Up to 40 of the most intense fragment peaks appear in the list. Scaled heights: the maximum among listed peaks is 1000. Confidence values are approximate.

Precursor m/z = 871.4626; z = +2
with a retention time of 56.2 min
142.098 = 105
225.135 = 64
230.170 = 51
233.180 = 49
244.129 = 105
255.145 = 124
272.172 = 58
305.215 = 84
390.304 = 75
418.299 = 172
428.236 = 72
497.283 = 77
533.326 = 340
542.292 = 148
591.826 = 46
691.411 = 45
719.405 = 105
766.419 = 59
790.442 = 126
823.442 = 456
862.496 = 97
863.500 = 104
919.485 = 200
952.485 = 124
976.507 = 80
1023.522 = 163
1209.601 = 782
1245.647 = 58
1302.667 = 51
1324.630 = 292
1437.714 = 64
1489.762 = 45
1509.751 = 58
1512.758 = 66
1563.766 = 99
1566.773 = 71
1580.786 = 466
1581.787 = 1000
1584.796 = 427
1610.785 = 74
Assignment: [TMTpro]-LDWAEGPTAGPAPR
Confidence: very strong, 99%
Elemental formula: C72[13C]7H121N19[15N]2O23 | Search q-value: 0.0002 | Protein match: FHF complex subunit HOOK-interacting protein 1B (Fhip1b, Q3U2I3) | Residues: 838-851 | Residues whose order the peaks leave open: P7-A9, P11-A12, P13-R14
Assigned peaks:
1209.601  y12
823.442  y9
533.326  b2
1324.630  y13
919.485  b5
418.299  b1
1023.522  y11
790.442  b4
255.145  y2-NH3
952.485  y10
719.405  b3
305.215  cleaved tag
976.507  b6
497.283  y5
390.304  a1
766.419  y8
1245.647  b9
272.172  y2
1302.667  b10
691.411  a3

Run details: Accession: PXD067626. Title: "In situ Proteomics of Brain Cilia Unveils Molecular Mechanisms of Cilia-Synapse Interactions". Source organism: Mus musculus. The sample: extract: streptavidin-enriched biotinylated proteins; fraction: fraction 6. Digestion was done with trypsin. Which fragmentation method? HCD.